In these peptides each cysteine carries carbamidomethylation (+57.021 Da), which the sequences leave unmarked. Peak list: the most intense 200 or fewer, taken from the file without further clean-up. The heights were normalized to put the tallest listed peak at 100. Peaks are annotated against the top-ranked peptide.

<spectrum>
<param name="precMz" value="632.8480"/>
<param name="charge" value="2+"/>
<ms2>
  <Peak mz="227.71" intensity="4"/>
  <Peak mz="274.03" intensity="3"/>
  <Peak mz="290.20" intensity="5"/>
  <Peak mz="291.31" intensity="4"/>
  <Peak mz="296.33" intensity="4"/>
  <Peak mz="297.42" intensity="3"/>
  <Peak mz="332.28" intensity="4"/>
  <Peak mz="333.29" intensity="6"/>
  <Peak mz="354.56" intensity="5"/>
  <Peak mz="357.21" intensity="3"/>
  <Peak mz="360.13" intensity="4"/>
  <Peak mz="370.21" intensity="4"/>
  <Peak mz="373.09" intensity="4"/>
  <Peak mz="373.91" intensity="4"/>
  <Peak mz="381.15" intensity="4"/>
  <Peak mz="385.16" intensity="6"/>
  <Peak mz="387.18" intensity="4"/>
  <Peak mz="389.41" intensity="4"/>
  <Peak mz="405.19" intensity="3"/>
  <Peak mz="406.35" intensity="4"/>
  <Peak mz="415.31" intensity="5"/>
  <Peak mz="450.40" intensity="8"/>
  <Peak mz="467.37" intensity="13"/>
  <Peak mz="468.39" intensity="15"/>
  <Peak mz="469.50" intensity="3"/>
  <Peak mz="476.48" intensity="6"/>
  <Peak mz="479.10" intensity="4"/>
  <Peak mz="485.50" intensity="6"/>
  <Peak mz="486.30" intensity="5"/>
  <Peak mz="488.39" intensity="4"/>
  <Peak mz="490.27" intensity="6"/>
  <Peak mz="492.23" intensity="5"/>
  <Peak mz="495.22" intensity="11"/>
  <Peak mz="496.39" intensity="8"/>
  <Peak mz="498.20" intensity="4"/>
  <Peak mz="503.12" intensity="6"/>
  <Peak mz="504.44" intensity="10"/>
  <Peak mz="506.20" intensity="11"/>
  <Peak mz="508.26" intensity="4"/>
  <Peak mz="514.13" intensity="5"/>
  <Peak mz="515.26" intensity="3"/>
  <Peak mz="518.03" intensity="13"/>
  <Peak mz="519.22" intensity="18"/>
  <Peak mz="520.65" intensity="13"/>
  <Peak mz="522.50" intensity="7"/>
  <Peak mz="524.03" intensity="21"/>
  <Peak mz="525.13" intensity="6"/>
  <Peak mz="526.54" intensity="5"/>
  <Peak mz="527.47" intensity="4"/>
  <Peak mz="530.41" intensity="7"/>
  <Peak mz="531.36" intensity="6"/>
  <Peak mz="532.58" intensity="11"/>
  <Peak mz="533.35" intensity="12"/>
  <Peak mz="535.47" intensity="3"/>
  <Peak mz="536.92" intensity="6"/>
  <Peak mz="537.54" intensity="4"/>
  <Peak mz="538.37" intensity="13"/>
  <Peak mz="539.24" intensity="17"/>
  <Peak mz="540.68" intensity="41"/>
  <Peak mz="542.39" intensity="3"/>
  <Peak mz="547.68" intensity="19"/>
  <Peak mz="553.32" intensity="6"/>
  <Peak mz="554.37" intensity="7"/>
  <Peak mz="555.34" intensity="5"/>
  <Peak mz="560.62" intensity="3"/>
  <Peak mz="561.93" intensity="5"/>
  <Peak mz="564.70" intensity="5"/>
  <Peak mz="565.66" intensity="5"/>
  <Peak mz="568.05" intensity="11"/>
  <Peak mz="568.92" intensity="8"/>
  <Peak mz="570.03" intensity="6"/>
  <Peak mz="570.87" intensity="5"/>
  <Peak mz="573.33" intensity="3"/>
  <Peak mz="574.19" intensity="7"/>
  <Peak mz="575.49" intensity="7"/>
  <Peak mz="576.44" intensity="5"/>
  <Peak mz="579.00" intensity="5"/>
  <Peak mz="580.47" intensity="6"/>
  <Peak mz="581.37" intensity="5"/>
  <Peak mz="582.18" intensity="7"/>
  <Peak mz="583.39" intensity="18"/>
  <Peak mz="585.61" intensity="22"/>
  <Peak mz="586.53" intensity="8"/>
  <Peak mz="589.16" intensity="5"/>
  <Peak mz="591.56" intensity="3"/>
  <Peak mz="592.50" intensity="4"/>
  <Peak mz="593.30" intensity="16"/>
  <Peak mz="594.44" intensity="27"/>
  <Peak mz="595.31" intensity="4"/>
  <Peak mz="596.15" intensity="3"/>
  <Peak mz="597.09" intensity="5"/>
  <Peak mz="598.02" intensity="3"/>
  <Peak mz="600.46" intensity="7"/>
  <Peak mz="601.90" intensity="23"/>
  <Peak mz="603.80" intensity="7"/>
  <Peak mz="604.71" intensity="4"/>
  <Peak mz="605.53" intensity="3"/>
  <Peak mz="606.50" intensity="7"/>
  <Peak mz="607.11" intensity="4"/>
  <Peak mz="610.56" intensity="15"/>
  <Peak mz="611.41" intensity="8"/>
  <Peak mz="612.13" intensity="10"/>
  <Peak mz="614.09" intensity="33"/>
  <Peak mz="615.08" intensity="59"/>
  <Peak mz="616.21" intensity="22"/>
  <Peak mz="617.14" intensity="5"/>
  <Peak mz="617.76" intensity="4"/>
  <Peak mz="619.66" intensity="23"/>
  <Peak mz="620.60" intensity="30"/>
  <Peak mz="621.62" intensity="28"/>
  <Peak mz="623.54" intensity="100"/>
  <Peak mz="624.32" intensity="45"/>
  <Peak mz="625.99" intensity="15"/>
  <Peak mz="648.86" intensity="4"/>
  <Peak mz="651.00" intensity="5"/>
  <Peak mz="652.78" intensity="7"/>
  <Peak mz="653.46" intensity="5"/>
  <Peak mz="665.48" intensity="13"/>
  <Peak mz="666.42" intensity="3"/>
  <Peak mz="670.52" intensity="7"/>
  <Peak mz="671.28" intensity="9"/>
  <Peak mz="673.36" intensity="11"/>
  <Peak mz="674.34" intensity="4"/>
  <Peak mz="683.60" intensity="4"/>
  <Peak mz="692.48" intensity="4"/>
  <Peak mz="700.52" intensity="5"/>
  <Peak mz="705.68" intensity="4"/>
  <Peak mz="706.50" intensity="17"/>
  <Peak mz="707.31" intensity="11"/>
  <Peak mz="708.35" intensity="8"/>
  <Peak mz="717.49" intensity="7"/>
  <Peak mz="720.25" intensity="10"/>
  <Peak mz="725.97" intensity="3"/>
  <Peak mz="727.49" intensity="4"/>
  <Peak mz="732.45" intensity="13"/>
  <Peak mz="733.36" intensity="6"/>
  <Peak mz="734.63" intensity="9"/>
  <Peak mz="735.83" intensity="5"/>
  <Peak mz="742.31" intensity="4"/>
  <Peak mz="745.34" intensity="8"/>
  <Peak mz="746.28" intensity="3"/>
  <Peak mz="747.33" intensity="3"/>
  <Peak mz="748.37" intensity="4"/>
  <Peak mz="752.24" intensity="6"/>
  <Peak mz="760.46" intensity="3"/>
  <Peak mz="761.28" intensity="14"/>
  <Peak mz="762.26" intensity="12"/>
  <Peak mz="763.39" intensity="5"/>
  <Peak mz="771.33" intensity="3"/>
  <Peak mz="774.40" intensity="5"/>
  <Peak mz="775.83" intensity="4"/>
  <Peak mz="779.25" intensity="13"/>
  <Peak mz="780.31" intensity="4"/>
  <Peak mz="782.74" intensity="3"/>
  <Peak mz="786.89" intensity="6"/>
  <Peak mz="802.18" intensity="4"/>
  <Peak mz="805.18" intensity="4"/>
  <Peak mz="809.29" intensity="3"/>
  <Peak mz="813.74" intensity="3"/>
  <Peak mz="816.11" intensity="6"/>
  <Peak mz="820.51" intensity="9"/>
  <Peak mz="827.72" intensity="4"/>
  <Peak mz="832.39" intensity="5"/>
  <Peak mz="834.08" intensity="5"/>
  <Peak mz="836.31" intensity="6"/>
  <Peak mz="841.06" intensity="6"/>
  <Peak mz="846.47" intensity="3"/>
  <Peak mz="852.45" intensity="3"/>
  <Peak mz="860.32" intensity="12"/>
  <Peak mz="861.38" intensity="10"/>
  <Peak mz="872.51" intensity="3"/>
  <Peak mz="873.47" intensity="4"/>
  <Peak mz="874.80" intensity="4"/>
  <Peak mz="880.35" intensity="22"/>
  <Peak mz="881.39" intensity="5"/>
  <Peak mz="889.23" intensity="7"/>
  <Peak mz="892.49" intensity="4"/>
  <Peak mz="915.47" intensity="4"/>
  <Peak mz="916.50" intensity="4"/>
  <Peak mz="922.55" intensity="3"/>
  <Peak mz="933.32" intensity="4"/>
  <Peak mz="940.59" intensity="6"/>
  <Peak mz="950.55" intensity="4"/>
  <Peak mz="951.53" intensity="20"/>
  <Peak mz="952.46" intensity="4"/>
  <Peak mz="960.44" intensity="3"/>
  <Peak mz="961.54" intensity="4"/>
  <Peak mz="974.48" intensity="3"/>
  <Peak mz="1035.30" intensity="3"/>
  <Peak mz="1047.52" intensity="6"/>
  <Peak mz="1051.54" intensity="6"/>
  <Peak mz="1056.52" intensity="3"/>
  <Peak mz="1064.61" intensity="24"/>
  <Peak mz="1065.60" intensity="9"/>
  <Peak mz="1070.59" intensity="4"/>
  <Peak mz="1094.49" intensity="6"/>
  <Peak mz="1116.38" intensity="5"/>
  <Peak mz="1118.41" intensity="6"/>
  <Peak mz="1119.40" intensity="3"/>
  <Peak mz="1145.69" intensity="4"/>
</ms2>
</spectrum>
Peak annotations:
- 332.28: y3 +NAK
- 495.22: y4 +Y
- 594.44: y5 +V
- 665.48: y6 +A
- 779.25: y7 +N
- 880.35: y8 +T
- 951.53: y9 +A
- 1064.61: y10 +I
- 600.46: b6
- 671.28: b7 +A
- 468.39: b5-18
- 583.39: b6-17 or y11^2
- 623.54: parent-18^2
- 469.50: b5-18 M+1
- 595.31: y5 M+1
- 666.42: y6 M+1
- 780.31: y7 M+1
- 881.39: y8 M+1
- 952.46: y9 M+1
- 1065.60: y10 M+1
ID: VTIATNAVYNAK (high)
Chemical formula: C56H93N15O18
Monoisotopic mass: 1263.6823 Da
Precursor mass error: -0.7 ppm
Intensity explained: 19%
Cleavages seen: 8 of 11
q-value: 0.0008
From protein: Acyl-coenzyme A oxidase (KP509_11G062900, A0A8T2TVZ3)
Residues: 336-347
Precursor neutral mass: 1263.681 Da
Residues the ladder does not order: V1-T2, N10-K12

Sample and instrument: Source species: Ceratopteris richardii. Conditions of this sample: run type: fraction series; material: frond extract; extract: native extract, size exclusion chromatography. Proteolytic enzyme: trypsin. Acquisition was done on Orbitrap Fusion. Fragment tolerance: 0.5 m/z.